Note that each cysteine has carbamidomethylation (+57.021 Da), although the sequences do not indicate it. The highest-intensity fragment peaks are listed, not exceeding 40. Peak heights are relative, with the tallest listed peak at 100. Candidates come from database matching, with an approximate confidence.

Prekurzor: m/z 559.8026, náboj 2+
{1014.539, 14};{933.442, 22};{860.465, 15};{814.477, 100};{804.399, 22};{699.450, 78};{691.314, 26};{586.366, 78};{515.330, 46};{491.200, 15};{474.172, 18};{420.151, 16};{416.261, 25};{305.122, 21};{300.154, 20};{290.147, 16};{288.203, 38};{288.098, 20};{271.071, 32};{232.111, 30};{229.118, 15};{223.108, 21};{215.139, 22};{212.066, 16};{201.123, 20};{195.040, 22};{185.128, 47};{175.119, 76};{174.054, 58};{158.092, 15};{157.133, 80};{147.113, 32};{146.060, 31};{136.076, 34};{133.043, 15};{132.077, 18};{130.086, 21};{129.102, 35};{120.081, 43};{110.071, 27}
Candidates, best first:
#1 NW[Trp->Kynurenin]DLAVQLR	good, 90%
PTMs: oxidation to kynurenine on W2
Calculated mass: 1117.5880 Da
Share of listed intensity explained: 41%
Cleavages seen: 7 of 8
Residues the ladder does not order: N1-W2
Assigned peaks:
158.092: y1-NH3
175.119: y1
288.098: b2-NH3
288.203: y2
300.154: int DLA
305.122: b2
416.261: y3
420.151: b3
515.330: y4
586.366: y5
699.450: y6
814.477: y7

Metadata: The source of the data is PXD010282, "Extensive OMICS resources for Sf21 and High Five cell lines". Species listed for the study: Spodoptera frugiperda and Trichoplusia ni. Sample conditions: strain: Sf21; material: cells; extract: tryptic peptides, high pH reversed-phase prefractionated; method: MaxQuant Andromeda peak list, HCD FTMS. Protease for the digest: trypsin. Processing: isotope clusters collapsed and converted to charge 1; other peaks left as measured.